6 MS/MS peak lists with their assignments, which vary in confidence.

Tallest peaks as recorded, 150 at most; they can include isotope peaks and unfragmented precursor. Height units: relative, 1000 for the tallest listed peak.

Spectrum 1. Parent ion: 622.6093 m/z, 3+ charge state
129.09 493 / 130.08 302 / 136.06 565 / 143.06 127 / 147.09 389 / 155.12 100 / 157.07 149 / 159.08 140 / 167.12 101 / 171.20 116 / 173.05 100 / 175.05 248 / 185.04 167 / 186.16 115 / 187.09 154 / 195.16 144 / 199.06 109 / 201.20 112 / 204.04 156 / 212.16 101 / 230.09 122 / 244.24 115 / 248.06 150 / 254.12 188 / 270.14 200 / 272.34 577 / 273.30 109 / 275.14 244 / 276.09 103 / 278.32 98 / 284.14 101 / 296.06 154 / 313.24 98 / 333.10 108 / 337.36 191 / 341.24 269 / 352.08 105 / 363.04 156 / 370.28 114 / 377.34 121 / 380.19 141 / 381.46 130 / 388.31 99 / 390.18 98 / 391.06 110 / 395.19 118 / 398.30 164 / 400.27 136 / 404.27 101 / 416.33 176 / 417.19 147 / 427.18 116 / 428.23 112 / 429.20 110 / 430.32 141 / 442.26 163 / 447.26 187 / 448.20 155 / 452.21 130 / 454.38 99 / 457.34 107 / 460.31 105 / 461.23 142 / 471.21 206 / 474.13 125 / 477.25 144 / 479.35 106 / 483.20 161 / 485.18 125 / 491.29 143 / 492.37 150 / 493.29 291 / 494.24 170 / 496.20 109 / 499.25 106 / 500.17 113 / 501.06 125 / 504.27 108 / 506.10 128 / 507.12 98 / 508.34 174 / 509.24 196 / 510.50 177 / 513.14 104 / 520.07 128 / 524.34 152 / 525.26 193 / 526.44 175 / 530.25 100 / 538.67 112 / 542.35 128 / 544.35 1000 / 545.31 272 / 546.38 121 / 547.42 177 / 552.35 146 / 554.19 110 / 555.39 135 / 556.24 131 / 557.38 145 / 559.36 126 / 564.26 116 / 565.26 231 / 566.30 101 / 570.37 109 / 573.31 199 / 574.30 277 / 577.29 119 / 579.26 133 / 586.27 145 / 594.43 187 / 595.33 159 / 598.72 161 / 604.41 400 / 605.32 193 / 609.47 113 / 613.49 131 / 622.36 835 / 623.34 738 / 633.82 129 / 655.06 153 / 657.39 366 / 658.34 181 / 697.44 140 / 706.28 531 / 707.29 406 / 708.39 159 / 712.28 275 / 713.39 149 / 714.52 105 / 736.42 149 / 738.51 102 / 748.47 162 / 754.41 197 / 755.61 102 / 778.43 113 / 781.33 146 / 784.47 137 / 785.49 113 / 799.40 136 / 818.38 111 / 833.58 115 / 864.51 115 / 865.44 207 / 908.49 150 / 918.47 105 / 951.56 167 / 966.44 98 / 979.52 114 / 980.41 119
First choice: KTS[Phospho]LSDSTTSAYPGDAGK 45%; KTSLS[Phospho]DSTTSAYPGDAGK 35%; KT[Phospho]SLSDSTTSAYPGDAGK 10%
Same sequence; the site is what is uncertain.
Fragment ions for the first candidate:
* 544.35 = y6
* 136.06 = imm. Y
* 129.09 = y1-H2O
* 707.29 = y7
* 147.09 = y1
* 712.28 = b6
* 545.31 = y6 isotope
* 275.14 = y3
* 865.44 = y9
* 447.26 = y5
* 708.39 = y7 isotope
* 204.04 = y2
* 713.39 = b6 isotope
* 781.33 = b7-H2O
* 799.40 = b7
* 579.26 = b5-H2O
* 230.09 = b2
* 778.43 = y8
* 499.25 = b5-H3PO4
* 212.16 = b2-H2O
* 390.18 = y4
* 966.44 = y10

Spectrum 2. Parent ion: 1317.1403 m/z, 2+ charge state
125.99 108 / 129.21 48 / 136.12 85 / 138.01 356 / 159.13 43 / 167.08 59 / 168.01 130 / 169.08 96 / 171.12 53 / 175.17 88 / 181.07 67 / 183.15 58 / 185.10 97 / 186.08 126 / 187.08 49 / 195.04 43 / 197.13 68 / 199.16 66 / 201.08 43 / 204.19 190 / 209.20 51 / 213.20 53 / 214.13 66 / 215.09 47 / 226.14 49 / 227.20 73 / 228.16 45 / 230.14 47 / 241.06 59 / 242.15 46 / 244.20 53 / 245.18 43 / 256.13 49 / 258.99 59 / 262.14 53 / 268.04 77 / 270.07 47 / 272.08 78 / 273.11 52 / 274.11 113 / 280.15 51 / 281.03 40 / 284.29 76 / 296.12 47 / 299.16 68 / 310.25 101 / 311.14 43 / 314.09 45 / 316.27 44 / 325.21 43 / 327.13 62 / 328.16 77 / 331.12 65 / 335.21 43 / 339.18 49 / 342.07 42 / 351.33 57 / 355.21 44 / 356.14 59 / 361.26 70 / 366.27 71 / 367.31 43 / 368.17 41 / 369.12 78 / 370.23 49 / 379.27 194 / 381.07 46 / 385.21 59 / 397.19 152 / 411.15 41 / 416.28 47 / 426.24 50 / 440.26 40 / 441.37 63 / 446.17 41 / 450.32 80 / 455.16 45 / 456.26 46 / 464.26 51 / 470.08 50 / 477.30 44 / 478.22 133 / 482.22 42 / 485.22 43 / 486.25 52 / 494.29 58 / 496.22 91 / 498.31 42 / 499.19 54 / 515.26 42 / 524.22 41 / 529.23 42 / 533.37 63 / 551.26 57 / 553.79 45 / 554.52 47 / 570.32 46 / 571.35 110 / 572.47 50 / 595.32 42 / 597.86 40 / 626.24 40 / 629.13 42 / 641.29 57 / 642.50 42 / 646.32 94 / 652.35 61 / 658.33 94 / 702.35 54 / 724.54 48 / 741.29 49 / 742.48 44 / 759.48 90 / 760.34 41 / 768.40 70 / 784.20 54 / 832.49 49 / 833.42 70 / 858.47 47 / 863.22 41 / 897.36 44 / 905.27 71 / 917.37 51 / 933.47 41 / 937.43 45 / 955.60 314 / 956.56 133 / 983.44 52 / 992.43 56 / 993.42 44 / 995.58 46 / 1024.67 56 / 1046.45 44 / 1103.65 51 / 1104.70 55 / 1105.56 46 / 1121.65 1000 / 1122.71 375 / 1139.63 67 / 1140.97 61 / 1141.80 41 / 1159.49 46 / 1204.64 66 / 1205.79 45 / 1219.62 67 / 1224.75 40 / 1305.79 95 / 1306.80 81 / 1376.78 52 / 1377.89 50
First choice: no confident match

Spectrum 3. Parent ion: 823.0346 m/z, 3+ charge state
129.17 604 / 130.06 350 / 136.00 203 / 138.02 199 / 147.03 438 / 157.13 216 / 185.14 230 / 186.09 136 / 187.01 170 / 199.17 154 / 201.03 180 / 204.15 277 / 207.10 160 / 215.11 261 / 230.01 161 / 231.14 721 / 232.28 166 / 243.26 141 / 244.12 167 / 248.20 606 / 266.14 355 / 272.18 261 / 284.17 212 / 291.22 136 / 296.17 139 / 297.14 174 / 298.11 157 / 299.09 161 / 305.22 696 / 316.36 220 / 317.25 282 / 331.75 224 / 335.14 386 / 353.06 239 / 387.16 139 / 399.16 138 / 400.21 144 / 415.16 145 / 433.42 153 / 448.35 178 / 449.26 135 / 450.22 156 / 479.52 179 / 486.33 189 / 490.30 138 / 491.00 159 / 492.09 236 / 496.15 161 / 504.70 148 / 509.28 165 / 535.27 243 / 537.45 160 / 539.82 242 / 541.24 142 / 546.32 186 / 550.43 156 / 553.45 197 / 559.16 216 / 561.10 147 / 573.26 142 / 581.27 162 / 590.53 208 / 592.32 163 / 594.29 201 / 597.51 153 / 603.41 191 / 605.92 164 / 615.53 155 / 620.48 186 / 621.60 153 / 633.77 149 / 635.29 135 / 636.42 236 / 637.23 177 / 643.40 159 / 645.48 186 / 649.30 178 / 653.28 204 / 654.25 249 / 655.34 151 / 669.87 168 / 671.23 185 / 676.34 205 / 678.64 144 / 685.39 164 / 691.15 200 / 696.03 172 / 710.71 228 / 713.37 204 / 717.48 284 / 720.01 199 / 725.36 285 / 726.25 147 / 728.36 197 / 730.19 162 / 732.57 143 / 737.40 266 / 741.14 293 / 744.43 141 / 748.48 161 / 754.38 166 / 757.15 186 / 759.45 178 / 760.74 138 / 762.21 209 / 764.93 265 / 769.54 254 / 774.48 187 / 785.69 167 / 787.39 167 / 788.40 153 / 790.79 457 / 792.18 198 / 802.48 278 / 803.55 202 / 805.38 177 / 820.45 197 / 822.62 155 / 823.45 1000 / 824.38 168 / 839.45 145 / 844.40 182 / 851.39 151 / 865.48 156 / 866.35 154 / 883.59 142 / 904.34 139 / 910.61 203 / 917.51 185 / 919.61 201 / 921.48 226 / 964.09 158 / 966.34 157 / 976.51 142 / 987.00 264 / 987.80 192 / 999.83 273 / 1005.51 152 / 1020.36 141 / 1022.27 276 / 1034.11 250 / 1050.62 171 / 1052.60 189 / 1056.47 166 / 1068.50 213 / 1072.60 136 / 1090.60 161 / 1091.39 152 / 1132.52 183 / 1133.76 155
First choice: KHS[Phospho]PGEITGPGGHFM[Oxidation]TSDSSLTK 70%; KHSPGEIT[Phospho]GPGGHFM[Oxidation]TSDSSLTK 25%
Same sequence; the site is what is uncertain.
Fragment ions for the first candidate:
* 248.20 = y2
* 129.17 = y1-H2O
* 790.79 = prec-H3PO4^3
* 147.03 = y1
* 335.14 = b3-H3PO4
* 266.14 = b2
* 741.14 = y14^2
* 737.40 = y7
* 769.54 = y15^2
* 535.27 = y5
* 1132.52 = y10
* 448.35 = y4
* 635.29 = y11^2

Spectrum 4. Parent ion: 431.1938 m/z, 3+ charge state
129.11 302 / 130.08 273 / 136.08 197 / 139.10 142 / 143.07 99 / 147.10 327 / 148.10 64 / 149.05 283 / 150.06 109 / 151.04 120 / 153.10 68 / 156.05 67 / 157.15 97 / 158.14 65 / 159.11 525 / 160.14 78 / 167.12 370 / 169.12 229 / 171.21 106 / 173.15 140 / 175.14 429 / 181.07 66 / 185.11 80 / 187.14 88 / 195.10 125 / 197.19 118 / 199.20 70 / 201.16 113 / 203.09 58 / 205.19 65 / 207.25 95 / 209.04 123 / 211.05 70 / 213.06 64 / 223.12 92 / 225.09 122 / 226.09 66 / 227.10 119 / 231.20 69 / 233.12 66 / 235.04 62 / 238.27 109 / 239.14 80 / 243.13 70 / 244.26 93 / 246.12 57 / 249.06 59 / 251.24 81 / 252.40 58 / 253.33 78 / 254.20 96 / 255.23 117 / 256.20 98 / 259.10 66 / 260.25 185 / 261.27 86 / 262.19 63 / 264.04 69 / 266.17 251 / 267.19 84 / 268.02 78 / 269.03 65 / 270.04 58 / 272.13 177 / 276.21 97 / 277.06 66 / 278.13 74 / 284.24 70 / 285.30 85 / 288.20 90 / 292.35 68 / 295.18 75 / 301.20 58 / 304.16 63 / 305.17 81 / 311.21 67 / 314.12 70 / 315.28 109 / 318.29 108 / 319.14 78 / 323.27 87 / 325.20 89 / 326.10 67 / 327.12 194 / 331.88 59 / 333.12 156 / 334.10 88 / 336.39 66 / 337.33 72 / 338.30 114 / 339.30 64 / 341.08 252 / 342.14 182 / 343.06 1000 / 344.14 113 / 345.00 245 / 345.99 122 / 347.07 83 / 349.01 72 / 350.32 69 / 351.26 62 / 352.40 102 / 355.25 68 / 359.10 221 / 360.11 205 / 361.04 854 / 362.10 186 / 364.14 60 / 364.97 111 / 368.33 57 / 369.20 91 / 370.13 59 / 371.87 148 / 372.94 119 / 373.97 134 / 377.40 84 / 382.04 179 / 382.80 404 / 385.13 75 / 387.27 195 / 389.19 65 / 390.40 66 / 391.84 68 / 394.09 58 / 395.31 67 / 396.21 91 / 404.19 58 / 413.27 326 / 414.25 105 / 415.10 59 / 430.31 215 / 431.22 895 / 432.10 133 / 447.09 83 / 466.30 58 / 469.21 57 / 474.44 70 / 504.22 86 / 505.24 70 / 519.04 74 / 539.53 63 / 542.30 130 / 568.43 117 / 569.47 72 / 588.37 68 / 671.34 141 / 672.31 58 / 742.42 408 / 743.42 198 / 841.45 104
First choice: SVS[Phospho]PVAEEHTR 95%
Fragment ions:
* 159.11 = a2
* 175.14 = y1
* 742.42 = y6
* 413.27 = y3
* 743.42 = y6 isotope
* 371.87 = y6^2
* 671.34 = y5
* 542.30 = y4
* 414.25 = y3 isotope
* 841.45 = y7
* 276.21 = y2
* 187.14 = b2
* 672.31 = y5 isotope

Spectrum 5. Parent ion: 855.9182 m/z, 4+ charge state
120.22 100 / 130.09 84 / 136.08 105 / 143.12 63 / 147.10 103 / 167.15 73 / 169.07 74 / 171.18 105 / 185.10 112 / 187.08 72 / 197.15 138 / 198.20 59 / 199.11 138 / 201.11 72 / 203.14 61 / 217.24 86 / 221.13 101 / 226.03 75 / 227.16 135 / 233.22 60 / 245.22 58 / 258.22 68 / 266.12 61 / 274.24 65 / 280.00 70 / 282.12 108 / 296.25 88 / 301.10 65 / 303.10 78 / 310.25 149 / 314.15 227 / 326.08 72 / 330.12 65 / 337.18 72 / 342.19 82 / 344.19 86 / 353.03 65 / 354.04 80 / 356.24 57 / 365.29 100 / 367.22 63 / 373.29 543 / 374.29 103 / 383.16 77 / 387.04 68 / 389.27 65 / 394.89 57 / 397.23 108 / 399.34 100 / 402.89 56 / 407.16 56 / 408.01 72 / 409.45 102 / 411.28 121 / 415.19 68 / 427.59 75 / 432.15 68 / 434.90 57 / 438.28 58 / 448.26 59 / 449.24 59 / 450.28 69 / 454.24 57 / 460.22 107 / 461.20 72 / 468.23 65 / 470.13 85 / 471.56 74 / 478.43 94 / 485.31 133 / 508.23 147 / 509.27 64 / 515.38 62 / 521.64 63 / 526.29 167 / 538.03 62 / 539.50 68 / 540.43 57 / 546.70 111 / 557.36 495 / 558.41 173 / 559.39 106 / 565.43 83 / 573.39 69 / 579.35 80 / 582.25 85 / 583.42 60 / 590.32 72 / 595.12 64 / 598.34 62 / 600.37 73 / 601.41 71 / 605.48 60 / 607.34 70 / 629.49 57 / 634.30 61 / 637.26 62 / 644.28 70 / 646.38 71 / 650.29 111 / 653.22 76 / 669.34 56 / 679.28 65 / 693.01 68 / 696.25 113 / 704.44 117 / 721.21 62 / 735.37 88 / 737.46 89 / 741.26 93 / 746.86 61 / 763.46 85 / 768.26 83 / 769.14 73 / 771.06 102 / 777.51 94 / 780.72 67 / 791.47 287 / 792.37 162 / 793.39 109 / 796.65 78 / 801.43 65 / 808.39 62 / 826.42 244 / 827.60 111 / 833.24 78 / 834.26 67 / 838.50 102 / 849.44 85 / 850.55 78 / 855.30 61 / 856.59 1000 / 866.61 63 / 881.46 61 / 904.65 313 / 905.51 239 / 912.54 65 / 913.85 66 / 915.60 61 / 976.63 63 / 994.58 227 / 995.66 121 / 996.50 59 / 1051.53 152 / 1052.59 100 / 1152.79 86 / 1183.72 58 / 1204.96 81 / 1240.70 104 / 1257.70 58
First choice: no reliable match

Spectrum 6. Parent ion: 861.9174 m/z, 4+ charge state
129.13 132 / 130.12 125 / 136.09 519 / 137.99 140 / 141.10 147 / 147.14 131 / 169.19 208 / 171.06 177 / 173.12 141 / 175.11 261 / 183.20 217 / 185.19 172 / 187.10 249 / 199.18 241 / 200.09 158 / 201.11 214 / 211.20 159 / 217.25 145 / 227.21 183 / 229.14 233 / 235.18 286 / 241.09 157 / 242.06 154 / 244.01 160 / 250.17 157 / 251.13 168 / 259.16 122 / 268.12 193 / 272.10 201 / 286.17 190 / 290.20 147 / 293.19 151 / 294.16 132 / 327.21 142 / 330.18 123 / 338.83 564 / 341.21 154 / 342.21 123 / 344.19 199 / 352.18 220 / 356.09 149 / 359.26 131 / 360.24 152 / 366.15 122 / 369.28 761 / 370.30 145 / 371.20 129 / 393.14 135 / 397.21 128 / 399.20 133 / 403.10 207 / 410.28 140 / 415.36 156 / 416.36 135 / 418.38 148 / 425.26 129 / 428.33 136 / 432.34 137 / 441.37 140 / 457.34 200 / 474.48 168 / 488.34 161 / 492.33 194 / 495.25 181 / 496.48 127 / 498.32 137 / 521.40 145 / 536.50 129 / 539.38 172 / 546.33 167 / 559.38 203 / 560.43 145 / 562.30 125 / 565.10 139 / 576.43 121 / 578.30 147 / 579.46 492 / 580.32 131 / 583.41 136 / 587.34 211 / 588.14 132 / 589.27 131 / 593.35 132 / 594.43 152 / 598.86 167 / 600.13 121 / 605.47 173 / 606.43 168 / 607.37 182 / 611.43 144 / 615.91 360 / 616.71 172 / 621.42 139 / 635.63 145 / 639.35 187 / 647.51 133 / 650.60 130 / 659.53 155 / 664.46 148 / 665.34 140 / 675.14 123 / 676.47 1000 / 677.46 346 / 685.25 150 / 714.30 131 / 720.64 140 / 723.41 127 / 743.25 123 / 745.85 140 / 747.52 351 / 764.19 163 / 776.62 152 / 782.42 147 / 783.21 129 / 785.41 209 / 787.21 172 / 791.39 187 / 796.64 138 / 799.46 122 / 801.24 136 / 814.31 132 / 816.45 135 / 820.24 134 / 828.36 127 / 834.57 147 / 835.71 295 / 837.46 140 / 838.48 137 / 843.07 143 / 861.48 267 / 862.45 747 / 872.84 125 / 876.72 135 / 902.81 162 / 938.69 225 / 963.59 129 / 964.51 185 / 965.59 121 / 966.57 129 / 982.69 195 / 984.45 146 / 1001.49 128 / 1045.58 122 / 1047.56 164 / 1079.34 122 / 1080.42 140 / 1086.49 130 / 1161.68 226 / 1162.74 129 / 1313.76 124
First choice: not identified

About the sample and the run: In terms of species, the sample is from Mus musculus. Which instrument? Orbitrap Fusion Lumos. Fragment m/z values are accurate only to about 0.5.